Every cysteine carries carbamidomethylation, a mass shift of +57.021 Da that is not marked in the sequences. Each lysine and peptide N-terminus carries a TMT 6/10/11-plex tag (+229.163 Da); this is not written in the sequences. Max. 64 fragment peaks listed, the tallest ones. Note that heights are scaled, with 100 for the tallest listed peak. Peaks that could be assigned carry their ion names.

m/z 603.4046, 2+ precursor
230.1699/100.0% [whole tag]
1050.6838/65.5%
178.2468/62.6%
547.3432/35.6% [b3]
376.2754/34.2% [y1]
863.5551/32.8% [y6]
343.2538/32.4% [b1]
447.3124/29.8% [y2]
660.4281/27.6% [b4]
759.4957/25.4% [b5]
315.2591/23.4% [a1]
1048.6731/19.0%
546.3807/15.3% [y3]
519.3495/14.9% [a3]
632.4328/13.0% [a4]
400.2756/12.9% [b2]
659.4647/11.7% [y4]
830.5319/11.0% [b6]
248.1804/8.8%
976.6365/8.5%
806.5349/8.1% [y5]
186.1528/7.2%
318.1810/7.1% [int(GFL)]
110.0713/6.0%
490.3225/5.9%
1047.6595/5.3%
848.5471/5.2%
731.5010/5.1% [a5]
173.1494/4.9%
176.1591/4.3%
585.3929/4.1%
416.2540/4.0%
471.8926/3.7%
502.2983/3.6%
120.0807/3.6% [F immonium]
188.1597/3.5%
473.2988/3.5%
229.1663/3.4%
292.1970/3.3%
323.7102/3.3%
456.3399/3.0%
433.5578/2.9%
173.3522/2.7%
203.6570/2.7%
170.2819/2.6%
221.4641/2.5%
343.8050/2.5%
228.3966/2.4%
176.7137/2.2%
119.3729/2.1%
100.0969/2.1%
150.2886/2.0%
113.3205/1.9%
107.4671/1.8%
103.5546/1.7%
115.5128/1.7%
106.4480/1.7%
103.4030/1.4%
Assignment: LGFLVAK (secure, 99%)
Modified residues: only the fixed ones; Formula: C53[13C]8H102N10[15N]2O12; Monoisotopic mass: 1204.7949 Da; Precursor mass error: -0.2 ppm; Intensity explained: 62%

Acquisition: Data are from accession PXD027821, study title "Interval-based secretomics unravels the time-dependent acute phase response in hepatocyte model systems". The specimen is from Homo sapiens. Sample conditions: material: secretome (cell culture supernatant). The proteins underwent trypsin digestion. Mass spectrometer: Q Exactive.